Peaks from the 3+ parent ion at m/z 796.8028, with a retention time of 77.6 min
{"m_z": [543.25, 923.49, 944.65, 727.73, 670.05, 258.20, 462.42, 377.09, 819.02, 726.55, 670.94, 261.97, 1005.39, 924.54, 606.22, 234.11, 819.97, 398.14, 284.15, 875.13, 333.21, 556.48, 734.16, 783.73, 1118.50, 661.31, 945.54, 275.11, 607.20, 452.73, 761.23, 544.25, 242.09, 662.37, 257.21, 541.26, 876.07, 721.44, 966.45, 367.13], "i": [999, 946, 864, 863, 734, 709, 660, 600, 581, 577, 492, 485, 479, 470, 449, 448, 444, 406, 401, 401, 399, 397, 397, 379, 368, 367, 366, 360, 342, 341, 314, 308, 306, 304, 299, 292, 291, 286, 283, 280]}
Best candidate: VPLGVVGVISPWNFPVAIPIWK
Match confidence: probable
Molecular formula: C120H182N26O25; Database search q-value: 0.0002; Residues the ladder does not order: V1-G4, V5-V8, I9-F14, P15-I18, P19-I20, W21-K22
Fragment annotation: y2 333.21, b4 367.13, y8²⁺ 462.42, y4 543.25, y4 iso1 544.25, b8 721.44, y8 or b18²⁺ 923.49

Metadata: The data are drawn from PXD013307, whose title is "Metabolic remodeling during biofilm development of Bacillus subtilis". The biological material was derived from Bacillus subtilis subsp. subtilis NCIB 3610 = ATCC 6051 = DSM 10. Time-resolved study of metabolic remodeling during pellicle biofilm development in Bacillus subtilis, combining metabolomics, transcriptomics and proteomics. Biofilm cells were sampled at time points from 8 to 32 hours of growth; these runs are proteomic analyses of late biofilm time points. Proteolysis: trypsin. Which fragmentation method? HCD. Low-resolution MS/MS; allow 0.5 m/z on fragment masses.